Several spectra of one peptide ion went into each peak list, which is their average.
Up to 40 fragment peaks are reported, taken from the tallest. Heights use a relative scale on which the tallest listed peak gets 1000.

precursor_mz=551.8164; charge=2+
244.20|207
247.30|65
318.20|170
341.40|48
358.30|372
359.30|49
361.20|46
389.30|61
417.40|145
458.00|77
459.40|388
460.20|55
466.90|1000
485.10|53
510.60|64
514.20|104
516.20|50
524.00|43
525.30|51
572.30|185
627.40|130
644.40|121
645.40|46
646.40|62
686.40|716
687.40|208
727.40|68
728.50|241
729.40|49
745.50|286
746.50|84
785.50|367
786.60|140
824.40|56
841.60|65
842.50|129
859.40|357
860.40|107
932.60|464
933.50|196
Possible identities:
1. AVFVNLTNPK [99%]
Elemental formula: C51H83N13O14; Calculated mass: 1101.6182 Da; Matched intensity: 90%; Bond coverage: 7 of 9; Organism: Escherichia coli; Residues whose order the peaks leave open: A1-V2, P9-K10
Interpreted peaks: 466.90 y8++, 686.40 y6, 932.60 y8, 459.40 y4, 358.30 y3, 785.50 y7, 859.40 b8, 745.50 b7, 728.50 b7-NH3, 687.40 y6 isotope, 244.20 y2, 933.50 y8 isotope, 572.30 y5, 318.20 b3, 417.40 b4, 786.60 y7 isotope, 627.40 b6-NH3, 842.50 b8-NH3, 644.40 b6, 860.40 b8 isotope, 746.50 b7 isotope, 727.40 b7-H2O, 841.60 b8-H2O, 389.30 a4, 460.20 y4 isotope, 359.30 y3 isotope, 729.40 b7-NH3 isotope, 645.40 b6 isotope

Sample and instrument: Species of origin: Escherichia coli. Precursor fragmentation: CID. Fragment masses are of low resolution, good to about 0.5 m/z.